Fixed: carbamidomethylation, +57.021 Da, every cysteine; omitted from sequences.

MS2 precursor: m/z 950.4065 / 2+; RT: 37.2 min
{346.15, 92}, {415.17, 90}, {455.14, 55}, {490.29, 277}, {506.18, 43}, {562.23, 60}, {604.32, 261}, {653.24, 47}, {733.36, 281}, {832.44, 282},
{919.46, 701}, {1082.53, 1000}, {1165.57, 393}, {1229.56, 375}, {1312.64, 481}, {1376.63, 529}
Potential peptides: {"ESFCFM(ox)YSVENPAFR": "99%"}
Calculated mass: 1898.7968 Da; Intensity explained: 89%; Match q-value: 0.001; Measured neutral mass: 1898.798 Da; Order taken from the database: E1-C4, N11-R15
Assignments: int. CFM(ox) (455.14), y5 (604.32), b5-H2O (653.24), y6 (733.36), y7 (832.44), y8 (919.46), y9 (1082.53), y10-CH4SO (1165.57), y10 (1229.56), y11-CH4SO (1312.64), y11 (1376.63)

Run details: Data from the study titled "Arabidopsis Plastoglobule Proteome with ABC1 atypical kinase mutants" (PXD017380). This sample is of Arabidopsis thaliana origin. Experimental condition: strain: Col-0; time: 2.5 weeks growth; medium: soil, 16 hour photoperiod. Proteins were subjected to digestion with trypsin. The instrument in this experiment was Q Exactive.